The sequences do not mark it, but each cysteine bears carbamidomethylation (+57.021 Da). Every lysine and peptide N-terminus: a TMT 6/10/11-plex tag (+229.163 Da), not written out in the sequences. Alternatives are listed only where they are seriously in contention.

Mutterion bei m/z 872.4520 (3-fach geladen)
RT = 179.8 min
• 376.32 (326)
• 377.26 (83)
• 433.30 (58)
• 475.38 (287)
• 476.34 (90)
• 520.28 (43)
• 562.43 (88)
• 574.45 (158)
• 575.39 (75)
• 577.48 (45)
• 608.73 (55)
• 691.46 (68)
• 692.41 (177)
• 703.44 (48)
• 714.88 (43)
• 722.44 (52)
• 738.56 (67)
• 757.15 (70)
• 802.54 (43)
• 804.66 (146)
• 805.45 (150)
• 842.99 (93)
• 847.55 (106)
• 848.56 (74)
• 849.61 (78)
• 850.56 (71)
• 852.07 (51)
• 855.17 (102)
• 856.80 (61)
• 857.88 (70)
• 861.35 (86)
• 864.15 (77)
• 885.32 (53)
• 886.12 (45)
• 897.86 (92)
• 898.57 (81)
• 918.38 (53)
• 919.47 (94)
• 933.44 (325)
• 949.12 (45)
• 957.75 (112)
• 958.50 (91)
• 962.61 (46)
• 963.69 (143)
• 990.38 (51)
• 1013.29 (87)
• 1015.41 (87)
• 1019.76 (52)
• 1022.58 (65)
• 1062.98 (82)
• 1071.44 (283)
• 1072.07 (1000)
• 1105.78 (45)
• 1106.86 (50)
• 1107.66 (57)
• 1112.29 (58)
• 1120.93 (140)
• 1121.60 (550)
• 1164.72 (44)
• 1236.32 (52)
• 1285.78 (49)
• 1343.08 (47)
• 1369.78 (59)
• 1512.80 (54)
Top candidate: AIDQASFTTSMEWDTQVVK, probability 0.90
Formula: C110[13C]8H185N25[15N]2O37S | Monoisotopic mass: 2614.3354 Da | Organism: Homo sapiens | Stretches of unproven order: A1-F7, S10-W13, D14-T15
Peak annotations:
376.32	y1
475.38	y2
1071.44	b17++
574.45	y3
1120.93	b18++
957.75	b15++
897.86	b14-H2O++
476.34	y2 M+1
377.26	y1 M+1
849.61	b13++
575.39	y3 M+1
918.38	y6
962.61	b7
1164.72	b9

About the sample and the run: Taxonomy: Homo sapiens. Sample details: run type: fraction series; strain: Jurkat; material: cells; health: T-cell acute lymphoblastic leukemia cell line; time: 4 hours; tmt channels: vehicle (DMSO) x3, ALV1 1 µM, ALV2 1 µM; fraction: 10. Protein cleavage by trypsin. The fragmentation method was CID, and the measurements were made on Orbitrap Fusion Lumos. Fragment m/z values are accurate only to about 0.5.